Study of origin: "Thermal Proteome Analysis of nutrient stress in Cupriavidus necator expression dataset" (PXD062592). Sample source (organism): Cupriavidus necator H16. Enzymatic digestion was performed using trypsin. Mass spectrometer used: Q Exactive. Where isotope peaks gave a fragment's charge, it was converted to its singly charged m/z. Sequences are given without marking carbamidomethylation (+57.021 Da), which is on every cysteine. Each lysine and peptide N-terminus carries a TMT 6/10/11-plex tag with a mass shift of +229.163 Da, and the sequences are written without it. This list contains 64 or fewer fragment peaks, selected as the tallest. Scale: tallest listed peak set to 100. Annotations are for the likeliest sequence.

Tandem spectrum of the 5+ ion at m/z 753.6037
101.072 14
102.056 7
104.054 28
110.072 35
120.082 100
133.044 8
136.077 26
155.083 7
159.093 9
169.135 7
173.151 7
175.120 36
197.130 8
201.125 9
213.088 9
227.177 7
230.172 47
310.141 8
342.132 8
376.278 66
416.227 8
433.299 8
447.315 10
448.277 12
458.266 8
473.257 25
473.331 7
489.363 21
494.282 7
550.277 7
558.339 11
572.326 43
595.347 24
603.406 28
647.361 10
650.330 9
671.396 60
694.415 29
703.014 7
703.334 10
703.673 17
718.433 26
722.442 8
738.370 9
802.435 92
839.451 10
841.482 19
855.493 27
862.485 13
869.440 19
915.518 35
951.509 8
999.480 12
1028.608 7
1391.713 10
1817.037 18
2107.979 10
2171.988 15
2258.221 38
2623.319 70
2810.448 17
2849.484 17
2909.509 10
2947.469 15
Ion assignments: 376.278 [y1] | 489.363 [y2] | 603.406 [y3] | 718.433 [y4] | 855.493 [y5] | 1817.037 [y11] | 2623.319 [y18] | 2849.484 [y20] | 473.257 [b3] | 572.326 [b4] | 671.396 [b5] | 802.435 [b6] | 915.518 [b7] | 1028.608 [b8] | 1391.713 [b11] | 2810.448 [b21] | 2909.509 [b22] | 227.177 [internal IL] | 101.072 [imm. Q] | 102.056 [imm. E] | 104.054 [imm. M] | 110.072 [imm. H] | 136.077 [imm. Y] | 230.172 [cleaved tag]
Shortlist:
* GADVVMILLPDEQIADVYKNEVHDNIK, carrying a calcium ion in place of two protons (+37.947 Da) at an undetermined site | 90%
Protein match: Ketol-acid reductoisomerase (NADP(+)) (ilvC, Q0KCU2); Protein positions: 72-98